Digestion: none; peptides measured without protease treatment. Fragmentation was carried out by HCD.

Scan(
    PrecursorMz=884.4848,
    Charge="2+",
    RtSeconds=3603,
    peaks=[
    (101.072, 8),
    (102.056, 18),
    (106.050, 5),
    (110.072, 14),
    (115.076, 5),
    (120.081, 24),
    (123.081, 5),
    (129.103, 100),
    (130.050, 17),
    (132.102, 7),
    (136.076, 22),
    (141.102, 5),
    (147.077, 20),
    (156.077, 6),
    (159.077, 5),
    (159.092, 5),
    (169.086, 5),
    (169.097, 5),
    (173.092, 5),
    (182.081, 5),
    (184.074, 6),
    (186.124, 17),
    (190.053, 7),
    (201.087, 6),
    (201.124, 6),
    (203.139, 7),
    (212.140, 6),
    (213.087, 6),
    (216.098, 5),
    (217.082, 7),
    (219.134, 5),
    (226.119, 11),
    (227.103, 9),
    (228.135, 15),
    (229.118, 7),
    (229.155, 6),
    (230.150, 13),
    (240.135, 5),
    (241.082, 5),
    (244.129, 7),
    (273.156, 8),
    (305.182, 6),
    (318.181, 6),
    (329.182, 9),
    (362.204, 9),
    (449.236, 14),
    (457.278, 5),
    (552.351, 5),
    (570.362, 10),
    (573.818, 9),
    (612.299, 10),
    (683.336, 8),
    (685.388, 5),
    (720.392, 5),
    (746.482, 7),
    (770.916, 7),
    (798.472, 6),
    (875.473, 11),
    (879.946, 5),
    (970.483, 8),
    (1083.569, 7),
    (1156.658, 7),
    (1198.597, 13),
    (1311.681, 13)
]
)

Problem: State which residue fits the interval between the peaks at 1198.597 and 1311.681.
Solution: The spacing comes out at 113.084. That corresponds to leucine or isoleucine (L/I), residue mass 113.084.

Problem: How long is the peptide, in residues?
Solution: 17 residues in total.

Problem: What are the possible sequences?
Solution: LNTKLDLSSLAYSGKGT (99%)

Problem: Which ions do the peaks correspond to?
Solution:
- 136.076: Y immonium
- 102.056: y1-H2O
- 228.135: b2
- 449.236: y5
- 1198.597: y12
- 1311.681: y13
- 875.473: precursor-H2O++
- 612.299: y6
- 570.362: b5
- 362.204: y4
- 329.182: b3
- 683.336: y7
- 970.483: y10
- 273.156: int. SGK
- 1083.569: y11
- 1156.658: b11
- 770.916: y15++
- 305.182: y3
- 798.472: b7
- 720.392: y14++
- 685.388: b6
- 457.278: b4
- 552.351: b5-H2O
- 159.077: y2-H2O

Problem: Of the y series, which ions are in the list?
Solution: y3, y4, y5, y6, y7, y10, y11, y12, y13, y14 and y15.